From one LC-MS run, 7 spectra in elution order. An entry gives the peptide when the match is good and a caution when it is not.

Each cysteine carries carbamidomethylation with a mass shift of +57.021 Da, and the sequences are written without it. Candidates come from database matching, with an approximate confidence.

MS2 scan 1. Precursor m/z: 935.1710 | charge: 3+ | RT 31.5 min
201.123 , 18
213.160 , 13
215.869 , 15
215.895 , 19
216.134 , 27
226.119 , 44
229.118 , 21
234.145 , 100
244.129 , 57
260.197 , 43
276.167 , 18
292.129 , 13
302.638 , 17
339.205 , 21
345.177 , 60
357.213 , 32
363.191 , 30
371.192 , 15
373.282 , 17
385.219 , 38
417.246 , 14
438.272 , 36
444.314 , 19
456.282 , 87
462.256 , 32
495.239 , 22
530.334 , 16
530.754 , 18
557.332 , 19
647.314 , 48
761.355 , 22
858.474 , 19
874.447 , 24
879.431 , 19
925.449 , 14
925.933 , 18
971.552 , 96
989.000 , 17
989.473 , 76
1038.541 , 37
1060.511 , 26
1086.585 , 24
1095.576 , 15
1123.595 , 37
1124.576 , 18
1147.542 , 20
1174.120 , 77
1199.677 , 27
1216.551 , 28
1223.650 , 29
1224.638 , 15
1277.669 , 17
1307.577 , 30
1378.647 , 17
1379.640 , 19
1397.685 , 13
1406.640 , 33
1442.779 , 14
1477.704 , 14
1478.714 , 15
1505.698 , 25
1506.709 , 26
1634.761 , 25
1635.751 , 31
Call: IDKVTGIVETTRPDNVNSQYQAIIK isolated at M+1
Probability correct: 0.90
Theoretical neutral mass: 2801.4923 Da | Order not shown by the fragments: I1-D2, G6-I7, E9-D14, N15-Q21, I24-K25
Assigned peaks:
m/z 201.12: a2+
m/z 229.12: b2+
m/z 260.20: y2+
m/z 339.21: b3-H2O+
m/z 357.21: b3+
m/z 373.28: y3+
m/z 438.27: b4-H2O+
m/z 444.31: y4+
m/z 456.28: b4+
m/z 557.33: b5+
m/z 989.00: y17++
m/z 1038.54: y18++
m/z 1086.59: y19-NH3++
m/z 1123.60: y20++
m/z 1174.12: y21++
m/z 1223.65: y22++
m/z 1277.67: y11+

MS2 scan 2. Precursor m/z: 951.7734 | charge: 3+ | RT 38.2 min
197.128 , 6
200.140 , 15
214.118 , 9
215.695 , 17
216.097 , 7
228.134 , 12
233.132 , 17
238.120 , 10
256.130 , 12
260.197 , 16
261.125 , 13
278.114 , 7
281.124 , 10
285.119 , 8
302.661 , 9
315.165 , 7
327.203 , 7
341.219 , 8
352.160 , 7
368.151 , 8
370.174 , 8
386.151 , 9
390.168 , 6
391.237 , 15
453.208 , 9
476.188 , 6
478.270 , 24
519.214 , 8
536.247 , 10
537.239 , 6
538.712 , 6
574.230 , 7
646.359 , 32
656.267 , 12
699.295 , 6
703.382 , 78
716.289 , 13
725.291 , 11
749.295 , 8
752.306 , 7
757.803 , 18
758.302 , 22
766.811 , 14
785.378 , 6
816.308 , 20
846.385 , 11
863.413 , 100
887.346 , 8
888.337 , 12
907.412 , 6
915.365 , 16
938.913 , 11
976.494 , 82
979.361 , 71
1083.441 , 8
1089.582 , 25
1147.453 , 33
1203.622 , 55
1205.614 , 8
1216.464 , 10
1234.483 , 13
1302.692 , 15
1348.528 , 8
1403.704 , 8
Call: M(ox)LEEHCYPASNTTVNLLCGPASMLK isolated at M+1
Probability correct: 0.99
Theoretical neutral mass: 2851.3013 Da | Order not shown by the fragments: M1-L2, P20-A21, L24-K25
Assigned peaks:
m/z 197.13: b2-CH4SO+
m/z 200.14: internal NL-CO
m/z 214.12: internal VN
m/z 216.10: internal NT
m/z 228.13: internal NL
m/z 233.13: a2+
m/z 238.12: internal PAS-H2O
m/z 256.13: internal PAS
m/z 260.20: y2+
m/z 261.13: b2+
m/z 315.17: internal TVN
m/z 327.20: internal VNL
m/z 341.22: internal NLL
m/z 370.17: internal PASN
m/z 386.15: internal CGPA
m/z 390.17: b3+
m/z 391.24: y3+
m/z 478.27: y4+
m/z 519.21: b4+
m/z 538.71: b8++
m/z 574.23: b9++
m/z 646.36: y6+
m/z 656.27: b5+
m/z 703.38: y7+
m/z 716.29: b12-H2O++
m/z 725.29: b12++
m/z 752.31: b6-CH4SO+
m/z 766.81: b13-H2O++
m/z 816.31: b6+
m/z 846.39: y8-NH3+
m/z 863.41: y8+
m/z 915.37: b7-CH4SO+
m/z 938.91: b16++
m/z 976.49: y9+
m/z 979.36: b7+
m/z 1089.58: y10+
m/z 1147.45: b9+
m/z 1203.62: y11+
m/z 1234.48: b10+
m/z 1302.69: y12+
m/z 1348.53: b11+

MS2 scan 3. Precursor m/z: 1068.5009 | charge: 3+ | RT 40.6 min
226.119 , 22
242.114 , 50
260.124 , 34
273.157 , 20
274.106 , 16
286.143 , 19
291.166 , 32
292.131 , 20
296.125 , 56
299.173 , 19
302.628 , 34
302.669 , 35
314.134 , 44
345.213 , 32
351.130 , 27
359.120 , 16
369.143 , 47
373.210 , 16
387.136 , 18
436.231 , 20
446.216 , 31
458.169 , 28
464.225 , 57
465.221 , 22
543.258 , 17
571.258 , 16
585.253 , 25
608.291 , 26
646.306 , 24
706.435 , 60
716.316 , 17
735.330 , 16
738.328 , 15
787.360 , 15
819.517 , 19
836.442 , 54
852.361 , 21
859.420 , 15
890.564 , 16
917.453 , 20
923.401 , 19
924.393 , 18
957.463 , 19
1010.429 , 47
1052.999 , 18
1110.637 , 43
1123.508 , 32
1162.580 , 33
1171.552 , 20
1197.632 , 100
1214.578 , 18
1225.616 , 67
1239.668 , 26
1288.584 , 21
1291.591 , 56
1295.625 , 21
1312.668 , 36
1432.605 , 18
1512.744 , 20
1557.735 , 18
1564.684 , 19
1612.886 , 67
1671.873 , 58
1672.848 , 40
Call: KSVLYQDDLYPDTVGDTPALSADEWMSGK isolated at M+2
Probability correct: 0.90
Theoretical neutral mass: 3200.4860 Da | Order not shown by the fragments: K1-Y10, P11-V14, G15-T17, P18-A19, D23-E24, W25-M26, S27-K29
Assigned peaks:
m/z 273.16: y3-H2O+
m/z 291.17: y3+
m/z 608.29: y5+
m/z 646.31: y12++
m/z 852.36: y7+
m/z 923.40: y8+
m/z 1010.43: y9+
m/z 1123.51: y10+
m/z 1225.62: b10+
m/z 1288.58: b24-H2O++
m/z 1291.59: y12+
m/z 1564.68: y15+

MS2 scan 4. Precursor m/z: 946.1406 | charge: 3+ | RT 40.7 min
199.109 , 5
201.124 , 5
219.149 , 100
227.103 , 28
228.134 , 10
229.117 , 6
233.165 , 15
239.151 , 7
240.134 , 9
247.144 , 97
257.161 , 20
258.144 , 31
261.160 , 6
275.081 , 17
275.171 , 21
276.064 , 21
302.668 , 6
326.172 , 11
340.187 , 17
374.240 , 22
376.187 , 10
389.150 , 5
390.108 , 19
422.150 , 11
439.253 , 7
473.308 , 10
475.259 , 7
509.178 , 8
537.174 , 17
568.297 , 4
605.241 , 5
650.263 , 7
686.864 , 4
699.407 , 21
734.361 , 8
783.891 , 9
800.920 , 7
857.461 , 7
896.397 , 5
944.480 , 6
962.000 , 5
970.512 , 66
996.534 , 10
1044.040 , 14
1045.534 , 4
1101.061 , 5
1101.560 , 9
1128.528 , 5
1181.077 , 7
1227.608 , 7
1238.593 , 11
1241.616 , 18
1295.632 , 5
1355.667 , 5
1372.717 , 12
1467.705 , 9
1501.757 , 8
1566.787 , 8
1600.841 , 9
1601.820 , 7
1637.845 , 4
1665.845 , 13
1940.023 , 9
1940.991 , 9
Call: VFIDCNFPEIVEGYRPAEPEVVQK isolated at M+1
Probability correct: 0.99
Theoretical neutral mass: 2834.3949 Da | Order not shown by the fragments: V1-F2, P8-E9, G13-R15, P16-E18, P19-E20, Q23-K24
Assigned peaks:
m/z 199.11: internal PE-CO
m/z 201.12: internal ID-CO
m/z 219.15: a2+
m/z 227.10: internal PE
m/z 228.13: internal VQ
m/z 229.12: internal ID
m/z 233.17: internal FI-CO
m/z 247.14: b2+
m/z 257.16: y2-H2O+
m/z 258.14: y2-NH3+
m/z 261.16: internal FI
m/z 275.08: internal CN
m/z 275.17: y2+
m/z 276.06: internal DC
m/z 326.17: internal PEV
m/z 340.19: internal PEI
m/z 374.24: y3+
m/z 376.19: internal FID
m/z 389.15: internal IDC
m/z 390.11: internal DCN
m/z 422.15: internal CNF
m/z 439.25: internal PEIV
m/z 473.31: y4+
m/z 475.26: b4+
m/z 537.17: internal DCNF
m/z 568.30: internal PEIVE
m/z 686.86: y12++
m/z 699.41: y6+
m/z 800.92: y14++
m/z 857.46: y15++
m/z 896.40: b7+
m/z 962.00: y17-NH3++
m/z 970.51: y17++
m/z 996.53: y9+
m/z 1044.04: y18++
m/z 1101.06: y19++
m/z 1101.56: y19++ isotope
m/z 1181.08: y20++
m/z 1238.59: y21++
m/z 1372.72: y12+
m/z 1501.76: y13+
m/z 1600.84: y14+
m/z 1940.02: y17+

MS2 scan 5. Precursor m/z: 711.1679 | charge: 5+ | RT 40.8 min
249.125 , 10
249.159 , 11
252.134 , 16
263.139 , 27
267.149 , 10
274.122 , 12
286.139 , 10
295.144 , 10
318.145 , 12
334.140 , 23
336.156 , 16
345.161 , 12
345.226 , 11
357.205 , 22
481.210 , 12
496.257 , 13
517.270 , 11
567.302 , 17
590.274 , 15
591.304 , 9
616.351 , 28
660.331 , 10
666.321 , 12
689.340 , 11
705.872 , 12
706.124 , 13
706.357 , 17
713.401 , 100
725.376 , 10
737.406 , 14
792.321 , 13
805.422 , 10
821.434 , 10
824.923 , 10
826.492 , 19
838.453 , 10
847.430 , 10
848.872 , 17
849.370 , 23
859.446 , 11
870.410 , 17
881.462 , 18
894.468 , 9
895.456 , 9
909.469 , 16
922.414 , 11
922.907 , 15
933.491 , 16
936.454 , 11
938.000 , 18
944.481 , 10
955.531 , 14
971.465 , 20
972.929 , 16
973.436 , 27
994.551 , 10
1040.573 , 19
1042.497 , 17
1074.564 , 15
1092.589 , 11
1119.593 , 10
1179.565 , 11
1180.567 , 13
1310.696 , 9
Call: DAFFLKVETMHVQDKIDIDNVHELPPGMLAK isolated at M+1
Probability correct: 0.90
Theoretical neutral mass: 3549.8000 Da | Order not shown by the fragments: D1-F3, L5-H11, V12-K15, D17-N20, P26-K31
Assigned peaks:
m/z 252.13: internal PPG
m/z 334.14: b3+
m/z 357.21: y7++
m/z 481.21: b4+
m/z 496.26: internal PPGML
m/z 517.27: b9-H2O++
m/z 616.35: y6+
m/z 660.33: b11++
m/z 713.40: y7+
m/z 824.92: y15++
m/z 826.49: y8+
m/z 881.46: y16++
m/z 895.46: b15++
m/z 955.53: y9+
m/z 1074.56: y10-H2O+
m/z 1092.59: y10+
m/z 1180.57: b20++

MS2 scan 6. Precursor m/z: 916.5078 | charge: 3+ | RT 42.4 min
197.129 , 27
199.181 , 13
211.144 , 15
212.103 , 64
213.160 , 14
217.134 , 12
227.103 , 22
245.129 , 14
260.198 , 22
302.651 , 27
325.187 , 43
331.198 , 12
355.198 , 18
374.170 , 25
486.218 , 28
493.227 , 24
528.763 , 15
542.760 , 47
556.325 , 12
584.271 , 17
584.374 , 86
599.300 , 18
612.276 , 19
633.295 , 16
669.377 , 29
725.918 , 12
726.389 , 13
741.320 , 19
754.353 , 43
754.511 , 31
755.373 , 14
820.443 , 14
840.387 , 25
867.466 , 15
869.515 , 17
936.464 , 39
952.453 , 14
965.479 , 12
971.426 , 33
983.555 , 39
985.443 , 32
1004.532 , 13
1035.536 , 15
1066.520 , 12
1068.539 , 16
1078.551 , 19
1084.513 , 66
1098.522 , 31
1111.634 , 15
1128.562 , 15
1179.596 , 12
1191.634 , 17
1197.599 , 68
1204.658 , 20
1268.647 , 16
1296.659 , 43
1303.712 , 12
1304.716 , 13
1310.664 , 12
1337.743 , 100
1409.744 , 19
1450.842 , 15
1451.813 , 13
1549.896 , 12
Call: VPFETHEMLIVLPEKNDGLPNLLK isolated at M+1
Probability correct: 0.90
Theoretical neutral mass: 2745.4775 Da | Order not shown by the fragments: V1-P2, F3-E7, P13-E14, D17-L19, P20-L22, L23-K24
Assigned peaks:
m/z 197.13: b2+
m/z 211.14: internal LP
m/z 212.10: internal PN
m/z 213.16: internal IV
m/z 217.13: internal PF-CO
m/z 227.10: internal PE
m/z 245.13: internal PF
m/z 260.20: y2+
m/z 325.19: internal LPN
m/z 355.20: internal PEK
m/z 374.17: internal PFE
m/z 486.22: b8++
m/z 542.76: b9++
m/z 556.33: y10++
m/z 584.27: internal PEKND
m/z 584.37: y5+
m/z 599.30: b10++
m/z 612.28: internal PFETH
m/z 669.38: y12++
m/z 725.92: y13++
m/z 741.32: internal PFETHE
m/z 840.39: b7+
m/z 869.52: y8+
m/z 971.43: b8+
m/z 983.56: y9+
m/z 1066.52: b9-H2O+
m/z 1084.51: b9+
m/z 1111.63: y10+
m/z 1179.60: b10-H2O+
m/z 1197.60: b10+
m/z 1296.66: b11+
m/z 1337.74: y12+
m/z 1409.74: b12+
m/z 1450.84: y13+
m/z 1549.90: y14+

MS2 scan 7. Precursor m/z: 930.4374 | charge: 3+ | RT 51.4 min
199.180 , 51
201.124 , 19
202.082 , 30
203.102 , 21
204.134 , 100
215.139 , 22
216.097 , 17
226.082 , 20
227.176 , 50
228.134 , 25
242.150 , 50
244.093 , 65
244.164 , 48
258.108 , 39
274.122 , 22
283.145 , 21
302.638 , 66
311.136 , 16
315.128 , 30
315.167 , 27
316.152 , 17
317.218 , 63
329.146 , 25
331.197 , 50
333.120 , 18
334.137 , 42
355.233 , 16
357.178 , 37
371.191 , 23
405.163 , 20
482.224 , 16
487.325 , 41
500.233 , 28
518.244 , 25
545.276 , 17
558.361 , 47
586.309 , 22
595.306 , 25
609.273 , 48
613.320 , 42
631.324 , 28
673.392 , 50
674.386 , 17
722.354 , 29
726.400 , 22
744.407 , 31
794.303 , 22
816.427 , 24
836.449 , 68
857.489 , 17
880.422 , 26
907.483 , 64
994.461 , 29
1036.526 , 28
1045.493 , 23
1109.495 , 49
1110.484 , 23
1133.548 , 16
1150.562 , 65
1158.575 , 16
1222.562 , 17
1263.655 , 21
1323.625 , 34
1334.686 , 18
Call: GEFYN(deam)EACILQEAINEAYDAGLIGK
Probability correct: 0.75
Lower-ranked matches: GEFYNEACILQ(deam)EAINEAYDAGLIGK - 0.15; something else - 0.10
Assigned peaks under the best match:
m/z 204.13: y2+
m/z 242.15: internal AGL
m/z 244.09: internal DAG
m/z 244.16: y5++
m/z 311.14: internal QEA-H2O
m/z 315.13: internal NEA
m/z 317.22: y3+
m/z 329.15: internal QEA
m/z 334.14: b3+
m/z 355.23: internal ILQ
m/z 357.18: internal INE
m/z 371.19: internal LQE
m/z 487.33: y5+
m/z 558.36: y6+
m/z 673.39: y7+
m/z 794.30: b7-H2O+
m/z 836.45: y8+
m/z 907.48: y9+
m/z 1036.53: y10+
m/z 1133.55: y11-NH3+
m/z 1150.56: y11+
m/z 1263.66: y12+
m/z 1334.69: y13+

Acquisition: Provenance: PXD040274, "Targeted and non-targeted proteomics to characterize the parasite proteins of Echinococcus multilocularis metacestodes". Species of origin: Echinococcus multilocularis. The sample was digested using trypsin. The data were collected using HCD fragmentation.